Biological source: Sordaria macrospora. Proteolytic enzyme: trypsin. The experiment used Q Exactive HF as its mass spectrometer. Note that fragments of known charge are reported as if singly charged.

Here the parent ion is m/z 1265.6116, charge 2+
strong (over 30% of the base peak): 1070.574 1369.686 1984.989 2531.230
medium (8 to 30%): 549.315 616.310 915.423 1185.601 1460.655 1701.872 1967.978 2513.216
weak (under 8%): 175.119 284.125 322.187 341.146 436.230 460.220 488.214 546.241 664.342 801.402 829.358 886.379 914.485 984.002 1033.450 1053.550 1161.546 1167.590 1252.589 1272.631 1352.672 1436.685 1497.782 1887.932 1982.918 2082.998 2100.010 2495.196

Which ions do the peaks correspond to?
175.119 -> y1 +R, 322.187 -> y2 +F, 436.230 -> y3 +N, 549.315 -> y4 +L, 664.342 -> y5 +D, 801.402 -> y6 +H, 914.485 -> y7 +L, 1070.574 -> y9 +GV, 1185.601 -> y10 +N[Deamidated], 1272.631 -> y11 +S, 1369.686 -> y12 +P, 1497.782 -> y13 +K, 1701.872 -> y15 +GF, 1887.932 -> y17 +GE, 1984.989 -> y18 +P, 2100.010 -> y19 +D, 546.241 -> b5, 829.358 -> b8 +PGE, 886.379 -> b9 +G, 1033.450 -> b10 +F, 1161.546 -> b11 +K, 1460.655 -> b14 +PSN[Deamidated], 1053.550 -> y9-NH3, 1167.590 -> y10-H2O, 1967.978 -> y18-NH3, 984.002 -> y18-H2O^2, 2082.998 -> y19-NH3, 284.125 -> internal PGE, 341.146 -> internal PGEG, 488.214 -> internal PGEGF, 616.310 -> internal PGEGFK

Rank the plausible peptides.
ITSEDPGEGFKPSN[Deamidated]GVLHDLNFR 0.99

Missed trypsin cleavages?
Count: 0.